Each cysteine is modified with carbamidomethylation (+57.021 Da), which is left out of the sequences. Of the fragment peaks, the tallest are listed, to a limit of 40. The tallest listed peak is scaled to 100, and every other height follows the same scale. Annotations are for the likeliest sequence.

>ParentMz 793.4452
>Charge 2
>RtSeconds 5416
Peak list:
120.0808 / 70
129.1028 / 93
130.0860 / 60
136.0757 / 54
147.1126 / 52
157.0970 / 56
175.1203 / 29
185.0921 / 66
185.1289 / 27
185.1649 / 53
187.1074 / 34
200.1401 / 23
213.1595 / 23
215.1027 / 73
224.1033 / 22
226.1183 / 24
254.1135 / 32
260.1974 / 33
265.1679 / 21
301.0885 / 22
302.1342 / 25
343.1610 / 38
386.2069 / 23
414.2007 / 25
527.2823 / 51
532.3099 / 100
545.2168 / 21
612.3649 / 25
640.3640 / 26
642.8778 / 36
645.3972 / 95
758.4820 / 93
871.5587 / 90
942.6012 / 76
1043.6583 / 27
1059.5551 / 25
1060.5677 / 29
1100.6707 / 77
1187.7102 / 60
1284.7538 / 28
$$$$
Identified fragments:
147.1126  y1
260.1974  y2
532.3099  y5
645.3972  y6
758.4820  y7
871.5587  y8
942.6012  y9
1043.6583  y10
1100.6707  y11
1187.7102  y12
1284.7538  y13
642.8778  y13^2+
215.1027  b2
302.1342  b3
129.1028  y1-H2O
130.0860  y1-NH3
187.1074  a2
157.0970  internal-SP-CO
185.0921  internal-SP
185.1289  internal-AL
343.1610  internal-PSGT
386.2069  internal-LGNT
414.2007  internal-PSGTA
527.2823  internal-PSGTAL
Likeliest peptide: VDSPSGTALLLGNTIK (confident, 99%)
Modifications: none; Chemical formula: C69H120N18O24; Precursor error: +2.2 ppm; Share of listed intensity explained: 73%; Backbone bonds with an ion: 12 of 15; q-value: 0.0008; Residues the ladder does not order: V1-D2, G12-T14

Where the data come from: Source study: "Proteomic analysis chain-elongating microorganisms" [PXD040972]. The sample: organism: Clostridium kluyveri-dominated enrichment culture; material: cell pellet; medium: mineral medium. Digestion was done with trypsin. The peptide ions were fragmented by HCD; the mass spectrometer was Q Exactive.